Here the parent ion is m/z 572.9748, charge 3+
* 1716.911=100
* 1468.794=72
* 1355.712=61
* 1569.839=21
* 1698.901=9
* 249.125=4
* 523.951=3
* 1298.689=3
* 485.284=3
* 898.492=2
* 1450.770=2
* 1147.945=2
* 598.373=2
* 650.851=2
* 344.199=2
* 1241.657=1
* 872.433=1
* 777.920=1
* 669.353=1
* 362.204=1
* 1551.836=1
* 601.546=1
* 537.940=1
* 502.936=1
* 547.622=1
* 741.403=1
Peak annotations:
485.284: y4
598.373: y5 +L
898.492: y7 +YH
1241.657: y9 +K[hydroxyisobutyryl]E
1298.689: y10 +G
1355.712: y11 +G
1468.794: y12 +I
1569.839: y13 +T
523.951: y13^3+
249.125: b2 +FT
362.204: b3 +I
669.353: y11-H2O^2+
1450.770: y12-H2O
1551.836: y13-H2O
344.199: b3-H2O
1716.911: precursor
Proposed sequence: FTIGGK[hydroxyisobutyryl]EYHLPVNR
Certainty: 0.90
Mods: hydroxyisobutyrylation on K6
Precursor mass error: +1.8 ppm
Organism: Mus musculus
Measured neutral mass: 1715.903 Da

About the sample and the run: Biological source: Mus musculus. Recorded for this sample: material: kidney. Enzyme: trypsin. Measured on timsTOF Pro. The software merged each recognised isotope cluster into one peak at charge 1.